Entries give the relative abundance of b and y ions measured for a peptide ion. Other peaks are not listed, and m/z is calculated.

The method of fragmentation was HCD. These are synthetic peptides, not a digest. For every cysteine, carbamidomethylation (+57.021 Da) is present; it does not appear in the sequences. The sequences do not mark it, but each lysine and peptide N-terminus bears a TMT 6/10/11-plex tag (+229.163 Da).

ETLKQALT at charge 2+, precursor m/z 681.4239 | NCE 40
(120.066, 4) (y1),(233.150, 2) (y2),(359.213, 37) (b1)
(460.260, 34) (b2),(465.805, 36) (b4++),(529.834, 100) (b5++)
(565.353, 94) (b6++),(573.345, 27) (b3),(621.895, 32) (b7++)
(789.503, 14) (y5),(930.602, 4) (b4),(1003.635, 10) (y7)
(1058.661, 5) (b5)

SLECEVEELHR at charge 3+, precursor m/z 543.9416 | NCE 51
(156.593, 3) (y2++),(175.119, 72) (y1),(213.135, 1) (y3++)
(312.178, 16) (y2),(317.202, 100) (b1),(425.262, 18) (y3)
(430.286, 86) (b2),(554.305, 13) (y4),(559.329, 87) (b3)
(683.347, 16) (y5),(719.360, 19) (b4),(782.416, 5) (y6)
(848.402, 10) (b5),(911.458, 2) (y7)

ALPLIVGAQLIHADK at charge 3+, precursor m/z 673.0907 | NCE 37
(301.207, 20) (b1),(350.203, 77) (y4++),(376.276, 50) (y1)
(406.745, 11) (y5++),(414.291, 42) (b2),(463.287, 5) (y6++)
(491.303, 44) (y2),(511.344, 3) (b3),(527.316, 2) (y7++)
(562.340, 88) (y3),(562.835, 2) (y8++),(591.346, 5) (y9++)
(624.428, 61) (b4),(640.880, 5) (y10++),(697.422, 3) (y11++)
(699.399, 100) (y4),(728.466, 6) (b12++),(737.512, 82) (b5)
(763.985, 3) (b13++),(802.490, 8) (y13++),(812.483, 34) (y5)
(821.498, 2) (b14++),(836.581, 29) (b6),(859.032, 1) (y14++)
(893.602, 15) (b7),(925.567, 12) (y6),(964.639, 22) (b8)
(1053.625, 4) (y7),(1092.698, 19) (b9),(1124.662, 2) (y8)
(1181.684, 8) (y9),(1205.782, 12) (b10),(1280.752, 4) (y10)
(1318.866, 8) (b11)

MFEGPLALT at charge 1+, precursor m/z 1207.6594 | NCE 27
(361.211, 8) (b1),(508.279, 13) (b2),(514.324, 3) (y5)
(571.345, 2) (y6),(637.322, 45) (b3),(694.343, 27) (b4)
(700.388, 2) (y7),(791.396, 4) (b5),(847.456, 5) (y8)
(904.480, 35) (b6),(975.517, 91) (b7),(1088.601, 100) (b8)

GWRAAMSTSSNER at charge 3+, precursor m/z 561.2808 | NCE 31
(175.119, 100) (y1),(287.192, 3) (b1),(304.162, 5) (y2)
(315.190, 37) (b3++),(347.162, 3) (y6++),(350.708, 7) (b4++)
(386.227, 10) (b5++),(418.204, 4) (y3),(451.747, 11) (b6++)
(456.198, 3) (y8++),(473.271, 7) (b2),(495.263, 12) (b7++)
(505.237, 13) (y4),(545.787, 22) (b8++),(589.303, 30) (b9++)
(592.269, 36) (y5),(632.819, 26) (b10++),(689.840, 47) (b11++)
(693.316, 22) (y6),(754.362, 66) (b12++),(780.348, 37) (y7)
(911.389, 15) (y8),(982.426, 7) (y9),(1053.463, 7) (y10)

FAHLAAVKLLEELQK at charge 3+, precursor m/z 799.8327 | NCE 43
(293.171, 7) (b3++),(349.713, 8) (b4++),(376.276, 100) (y1)
(377.239, 68) (b1),(385.232, 7) (b5++),(448.276, 77) (b2)
(504.334, 34) (y2),(585.335, 78) (b3),(617.418, 30) (y3)
(648.913, 37) (b8++),(698.419, 36) (b4),(705.455, 24) (b9++)
(746.461, 23) (y4),(761.997, 14) (b10++),(769.456, 32) (b5)
(815.021, 7) (y10++),(826.519, 12) (b11++),(840.493, 24) (b6)
(850.540, 12) (y11++),(875.504, 21) (y5),(907.082, 9) (y12++)
(939.561, 12) (b7),(975.611, 5) (y13++),(988.588, 17) (y6)

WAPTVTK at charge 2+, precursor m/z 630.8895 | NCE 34
(376.276, 32) (y1),(387.750, 2) (y5++),(416.250, 85) (b1)
(477.323, 43) (y2),(487.287, 69) (b2),(576.392, 21) (y3)
(584.339, 2) (b3),(677.440, 12) (y4),(685.387, 11) (b4)
(774.492, 100) (y5),(784.456, 9) (b5),(845.529, 46) (y6)
(885.503, 5) (b6)

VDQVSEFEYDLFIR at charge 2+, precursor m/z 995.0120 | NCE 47
(175.119, 79) (y1),(288.203, 11) (y2),(329.239, 28) (b1)
(435.271, 9) (y3),(444.266, 100) (b2),(548.355, 53) (y4)
(572.324, 48) (b3),(663.382, 3) (y5),(671.393, 16) (b4)
(758.425, 10) (b5),(826.446, 4) (y6),(887.467, 17) (b6)
(1034.536, 4) (b7),(1102.557, 2) (y8),(1163.578, 3) (b8)
(1441.668, 1) (b10)

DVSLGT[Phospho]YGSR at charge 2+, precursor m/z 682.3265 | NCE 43
(175.119, 64) (y1),(262.151, 8) (y2),(319.172, 13) (y3)
(345.197, 100) (b1),(444.266, 36) (b2),(482.236, 24) (y4)
(531.298, 64) (b3),(644.382, 36) (b4),(701.403, 20) (b5)
(1019.456, 3) (y9)

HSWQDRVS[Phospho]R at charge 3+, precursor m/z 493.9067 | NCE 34
(175.119, 100) (y1),(184.118, 6) (b1++),(227.634, 6) (b2++)
(320.674, 23) (b3++),(367.229, 39) (b1),(384.703, 9) (b4++)
(454.261, 51) (b2),(520.267, 19) (b6++),(569.801, 5) (b7++)
(640.340, 18) (b3),(768.399, 6) (b4),(883.426, 25) (b5)

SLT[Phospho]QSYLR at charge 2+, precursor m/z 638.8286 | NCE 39
(175.119, 100) (y1),(288.203, 12) (y2),(317.202, 41) (b1)
(430.286, 21) (b2),(451.266, 11) (y3),(538.298, 14) (y4)
(666.357, 31) (y5),(826.391, 2) (b5)

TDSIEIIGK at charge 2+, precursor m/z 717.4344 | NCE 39
(331.218, 29) (b1),(376.276, 35) (y1),(433.297, 100) (y2)
(446.245, 99) (b2),(533.277, 46) (b3),(546.381, 52) (y3)
(646.361, 24) (b4),(659.465, 25) (y4),(775.404, 80) (b5)
(788.508, 21) (y5),(888.488, 38) (b6),(901.592, 6) (y6)
(988.624, 15) (y7),(1001.572, 15) (b7),(1058.593, 4) (b8)
(1103.651, 5) (y8)

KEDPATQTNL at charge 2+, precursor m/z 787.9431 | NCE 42
(246.145, 12) (y2),(500.297, 75) (b5++),(550.821, 44) (b6++)
(587.428, 25) (b1),(614.851, 37) (b7++),(665.374, 6) (b8++)
(716.471, 19) (b2),(831.498, 100) (b3),(999.588, 12) (b5)
(1100.635, 6) (b6)